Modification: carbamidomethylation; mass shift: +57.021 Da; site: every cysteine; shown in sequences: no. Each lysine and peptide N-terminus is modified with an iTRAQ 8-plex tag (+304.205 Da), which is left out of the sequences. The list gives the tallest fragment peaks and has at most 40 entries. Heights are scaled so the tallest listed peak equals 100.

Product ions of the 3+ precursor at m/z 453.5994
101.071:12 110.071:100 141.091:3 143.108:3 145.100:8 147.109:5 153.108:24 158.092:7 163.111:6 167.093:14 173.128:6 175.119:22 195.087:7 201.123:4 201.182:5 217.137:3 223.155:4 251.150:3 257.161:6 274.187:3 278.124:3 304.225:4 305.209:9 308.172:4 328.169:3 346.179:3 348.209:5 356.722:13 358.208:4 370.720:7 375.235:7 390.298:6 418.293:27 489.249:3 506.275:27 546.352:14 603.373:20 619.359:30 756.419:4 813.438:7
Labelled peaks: 175.119 -> y1 +R, 274.187 -> y2 +V, 375.235 -> y3 +T, 506.275 -> y4 +M, 619.359 -> y5 +L, 756.419 -> y6 +H, 813.438 -> y7 +G, 418.293 -> b1 +L, 546.352 -> b2 +Q, 603.373 -> b3 +G, 370.720 -> b4^2 +H, 158.092 -> y1-NH3, 257.161 -> y2-NH3, 358.208 -> y3-NH3, 489.249 -> y4-NH3, 390.298 -> a1, 167.093 -> internal-GH-CO, 173.128 -> internal-TV-CO, 195.087 -> internal-GH, 201.123 -> internal-TV, 223.155 -> internal-HL-CO, 251.150 -> internal-HL, 308.172 -> internal-GHL, 328.169 -> internal-LMT-H2O, 346.179 -> internal-LMT, 101.071 -> Q immonium, 110.071 -> H immonium
Best hit: LQGHLMTVR (0.99)
Precursor error: -3.2 ppm; Share of listed intensity explained: 80%; Bonds covered: 8 of 8; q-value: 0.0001; Neutral mass: 1357.776 Da

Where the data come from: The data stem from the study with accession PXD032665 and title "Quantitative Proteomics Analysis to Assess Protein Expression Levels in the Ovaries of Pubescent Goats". The sample analysed here came from Capra hircus. Sample conditions: strain: Anhui white goat; material: ovary; itraq mix: prepubertal and pubertal ovaries. Digestion: trypsin. The data come from Q Exactive HF.